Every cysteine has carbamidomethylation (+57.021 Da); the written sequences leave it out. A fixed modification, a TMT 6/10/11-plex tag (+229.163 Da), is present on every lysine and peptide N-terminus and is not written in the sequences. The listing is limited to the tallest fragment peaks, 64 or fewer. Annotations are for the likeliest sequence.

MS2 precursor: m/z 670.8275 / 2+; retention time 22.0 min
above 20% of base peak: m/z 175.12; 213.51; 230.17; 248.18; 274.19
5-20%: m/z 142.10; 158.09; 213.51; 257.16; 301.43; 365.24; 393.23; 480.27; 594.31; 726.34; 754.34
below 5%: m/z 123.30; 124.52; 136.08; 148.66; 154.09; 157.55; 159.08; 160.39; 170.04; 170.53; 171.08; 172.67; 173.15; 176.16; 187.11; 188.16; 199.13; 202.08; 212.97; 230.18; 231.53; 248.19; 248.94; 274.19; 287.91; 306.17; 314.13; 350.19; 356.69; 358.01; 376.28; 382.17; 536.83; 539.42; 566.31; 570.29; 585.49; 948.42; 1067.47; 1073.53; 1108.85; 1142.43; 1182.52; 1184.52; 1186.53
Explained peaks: y1 +R at 175.12, y2 +V at 274.19, y8 at 948.42, b1 +Y at 393.23, b2 +S at 480.27, b3 +N at 594.31, b4 +C at 754.34, b7 +PTD at 1067.47, y1-NH3 at 158.09, y2-NH3 at 257.16, y5-NH3 at 570.29, a1 at 365.24, a3 at 566.31, a4 at 726.34, int(SN) at 202.08, int(PTD) at 314.13, imm(Y) at 136.08, whole tag at 230.17
Possible sequences:
1. YSNCPTDVR (99%)
Formula: C53[13C]4H90N15[15N]O19S
Calculated mass: 1339.6393 Da
Precursor mass error: +0.8 ppm
Matched intensity: 61%
From protein: Origin recognition complex subunit 4 (Orc4, O88708)
Organism: Mus musculus

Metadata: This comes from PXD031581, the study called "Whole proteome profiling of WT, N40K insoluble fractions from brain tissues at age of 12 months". The biological material was derived from Mus musculus. Sample conditions: run type: fraction series; material: hippocampus; time: 12 months of age; extract: RIPA-insoluble fraction (8 M urea, 2% SDS); tmt mix: wild type and N40K transgenic; fraction: 29. Protease for the digest: trypsin. Fragmentation was carried out by HCD, with Q Exactive HF as the instrument.